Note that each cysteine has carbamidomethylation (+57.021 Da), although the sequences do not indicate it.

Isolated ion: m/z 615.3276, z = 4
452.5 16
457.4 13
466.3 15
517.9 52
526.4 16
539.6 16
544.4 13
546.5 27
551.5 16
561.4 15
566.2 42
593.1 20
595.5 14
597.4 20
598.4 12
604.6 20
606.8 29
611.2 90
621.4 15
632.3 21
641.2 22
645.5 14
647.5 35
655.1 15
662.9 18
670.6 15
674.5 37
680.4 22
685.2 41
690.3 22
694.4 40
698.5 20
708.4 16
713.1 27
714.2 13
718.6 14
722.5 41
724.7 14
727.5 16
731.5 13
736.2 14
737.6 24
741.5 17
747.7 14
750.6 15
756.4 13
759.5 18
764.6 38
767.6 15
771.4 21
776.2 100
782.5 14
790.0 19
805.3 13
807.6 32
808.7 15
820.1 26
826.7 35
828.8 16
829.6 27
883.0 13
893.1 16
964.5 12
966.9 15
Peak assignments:
776.2	y13 2+
517.9	y13 3+
694.4	b6
826.7	y14 2+
807.6	b7
698.5	y6
662.9	y11 2+
526.4	b4
727.5	y12 2+
808.7	b7 M+1
883.0	y15 2+
Candidate peptides:
  PHQYPALTPEQKKELSDIAHR 99%
Modified residues: none
Formula: C109H172N32O33
Monoisotopic mass: 2457.2765 Da
Precursor mass error: +2.0 ppm
Explained intensity: 24%
Source protein: Fructose-bisphosphate aldolase (ALDOA, A0A6J0U140)
Measured neutral mass: 2457.281 Da

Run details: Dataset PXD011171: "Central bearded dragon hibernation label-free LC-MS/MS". Biological source: Pogona vitticeps. Tissue homogenized in RIPA buffer with protease inhibitors, trypsin digestion, nanoLC C18 60 min gradient, Orbitrap Fusion Lumos positive DDA, HCD with ion-trap MS2, label-free quantification, Mascot search. Proteins were proteolysed with trypsin. Acquisition was done on Orbitrap Fusion Lumos. Fragment masses are of low resolution, good to about 0.5 m/z.